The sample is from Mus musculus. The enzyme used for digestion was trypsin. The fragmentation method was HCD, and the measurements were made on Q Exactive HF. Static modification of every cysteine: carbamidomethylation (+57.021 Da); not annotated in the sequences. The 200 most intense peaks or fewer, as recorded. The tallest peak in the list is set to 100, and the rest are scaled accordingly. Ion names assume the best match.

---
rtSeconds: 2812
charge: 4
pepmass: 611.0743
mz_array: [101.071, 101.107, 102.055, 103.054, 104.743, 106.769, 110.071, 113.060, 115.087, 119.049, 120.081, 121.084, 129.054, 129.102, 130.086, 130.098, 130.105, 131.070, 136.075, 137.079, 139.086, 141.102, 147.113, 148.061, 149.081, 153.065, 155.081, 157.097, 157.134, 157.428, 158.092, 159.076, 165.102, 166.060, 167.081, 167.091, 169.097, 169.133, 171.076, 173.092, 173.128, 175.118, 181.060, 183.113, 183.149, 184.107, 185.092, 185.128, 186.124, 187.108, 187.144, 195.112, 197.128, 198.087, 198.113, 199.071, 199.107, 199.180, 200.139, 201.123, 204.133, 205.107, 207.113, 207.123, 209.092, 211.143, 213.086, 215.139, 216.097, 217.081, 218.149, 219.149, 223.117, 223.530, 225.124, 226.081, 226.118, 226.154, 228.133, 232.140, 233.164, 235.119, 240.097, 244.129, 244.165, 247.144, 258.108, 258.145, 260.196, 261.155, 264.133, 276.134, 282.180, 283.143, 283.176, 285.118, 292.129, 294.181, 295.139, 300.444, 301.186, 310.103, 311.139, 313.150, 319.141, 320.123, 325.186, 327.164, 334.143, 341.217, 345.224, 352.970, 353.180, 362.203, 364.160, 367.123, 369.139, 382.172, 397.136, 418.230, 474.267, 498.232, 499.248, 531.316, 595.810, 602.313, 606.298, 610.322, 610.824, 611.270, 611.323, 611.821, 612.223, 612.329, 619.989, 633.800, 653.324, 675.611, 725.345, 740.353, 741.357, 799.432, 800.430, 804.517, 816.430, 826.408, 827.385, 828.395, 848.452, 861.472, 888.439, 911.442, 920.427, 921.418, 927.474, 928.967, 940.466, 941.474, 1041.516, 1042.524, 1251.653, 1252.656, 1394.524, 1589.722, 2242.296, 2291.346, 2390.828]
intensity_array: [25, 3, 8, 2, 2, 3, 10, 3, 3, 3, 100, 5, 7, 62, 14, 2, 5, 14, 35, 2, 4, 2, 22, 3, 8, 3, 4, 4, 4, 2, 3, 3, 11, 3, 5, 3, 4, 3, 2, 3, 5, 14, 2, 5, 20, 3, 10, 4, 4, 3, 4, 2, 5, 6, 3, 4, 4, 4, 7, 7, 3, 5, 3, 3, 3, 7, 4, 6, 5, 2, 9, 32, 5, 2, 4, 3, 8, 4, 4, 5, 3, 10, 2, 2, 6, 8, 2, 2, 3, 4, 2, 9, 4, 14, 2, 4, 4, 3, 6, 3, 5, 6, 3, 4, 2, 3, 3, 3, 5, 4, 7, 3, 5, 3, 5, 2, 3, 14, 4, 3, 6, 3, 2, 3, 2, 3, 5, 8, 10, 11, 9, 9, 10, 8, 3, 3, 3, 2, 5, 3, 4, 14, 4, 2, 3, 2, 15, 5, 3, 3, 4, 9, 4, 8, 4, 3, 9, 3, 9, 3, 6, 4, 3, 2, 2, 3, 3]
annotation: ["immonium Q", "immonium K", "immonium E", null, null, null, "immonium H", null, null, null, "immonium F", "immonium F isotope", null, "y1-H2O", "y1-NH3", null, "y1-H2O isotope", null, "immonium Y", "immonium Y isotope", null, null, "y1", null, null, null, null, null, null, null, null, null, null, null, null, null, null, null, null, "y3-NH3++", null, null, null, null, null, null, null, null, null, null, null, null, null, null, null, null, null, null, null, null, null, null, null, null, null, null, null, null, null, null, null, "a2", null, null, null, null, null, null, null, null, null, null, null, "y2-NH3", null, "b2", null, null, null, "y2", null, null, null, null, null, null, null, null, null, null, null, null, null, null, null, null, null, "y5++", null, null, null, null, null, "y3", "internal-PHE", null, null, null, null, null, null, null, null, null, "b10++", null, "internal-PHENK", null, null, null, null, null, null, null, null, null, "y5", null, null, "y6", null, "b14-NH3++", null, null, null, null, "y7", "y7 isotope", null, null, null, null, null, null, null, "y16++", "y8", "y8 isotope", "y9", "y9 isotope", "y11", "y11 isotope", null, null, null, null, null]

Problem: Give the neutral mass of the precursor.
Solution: With 1.00728 as the proton mass, (m/z − 1.00728) × 4 = 2440.268 Da.

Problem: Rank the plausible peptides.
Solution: VFQPLPHENKPLTLSSYQTNK - 99%